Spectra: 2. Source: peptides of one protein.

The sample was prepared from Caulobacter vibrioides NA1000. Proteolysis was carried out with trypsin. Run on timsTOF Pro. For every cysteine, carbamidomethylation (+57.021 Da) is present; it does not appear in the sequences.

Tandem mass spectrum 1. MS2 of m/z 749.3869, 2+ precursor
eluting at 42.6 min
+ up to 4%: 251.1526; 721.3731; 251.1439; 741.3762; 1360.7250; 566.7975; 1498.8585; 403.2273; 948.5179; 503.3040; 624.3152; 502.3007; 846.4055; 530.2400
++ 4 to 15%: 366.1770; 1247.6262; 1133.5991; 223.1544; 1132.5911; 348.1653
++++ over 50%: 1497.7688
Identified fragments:
y3: 403.23
y4: 502.30
y8: 948.52
y10: 1132.59
y10(2+): 566.80
y11: 1247.63
y11(2+): 624.32
y12: 1360.73
b2: 251.15
b3: 366.18
b3-H2O: 348.17
a2: 223.15
prec: 1497.77
Peptide call: HIDPSGLFEVLDR (near certain)

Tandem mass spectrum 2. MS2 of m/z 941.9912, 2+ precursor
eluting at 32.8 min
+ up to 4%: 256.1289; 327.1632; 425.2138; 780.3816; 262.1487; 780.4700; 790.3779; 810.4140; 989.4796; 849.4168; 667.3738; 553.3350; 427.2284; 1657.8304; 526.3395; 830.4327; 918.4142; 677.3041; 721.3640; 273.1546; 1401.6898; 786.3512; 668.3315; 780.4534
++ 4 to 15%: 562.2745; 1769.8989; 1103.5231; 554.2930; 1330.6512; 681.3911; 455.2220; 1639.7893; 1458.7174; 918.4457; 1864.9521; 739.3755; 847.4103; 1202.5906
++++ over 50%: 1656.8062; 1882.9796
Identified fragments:
y2: 262.15
y3: 425.21
y4: 562.27
y5: 677.30
y6: 790.38
y7: 847.41
y8: 918.45
y9: 989.48
y10: 1103.52
y11: 1202.59
y13: 1330.65
y14: 1401.69
y15: 1458.72
y16(2+): 780.38
y17: 1656.81
y18: 1769.90
b6: 553.34
b8: 681.39
b9: 780.45
y17-NH3: 1639.79
prec: 1882.98
PTG internal: 256.13
PTGAGA internal: 455.22
Peptide call: ILPTGAGAVNAAGLDHYSR (near certain)

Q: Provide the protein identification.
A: Beta-glucosidase (CCNA_02220, A0A0H3C9V1).

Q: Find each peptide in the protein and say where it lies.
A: ILPTGAGAVNAAGLDHYSR (120-138), HIDPSGLFEVLDR (360-372).

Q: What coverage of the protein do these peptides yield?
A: Residue count: 32 covered of 482 total (7%).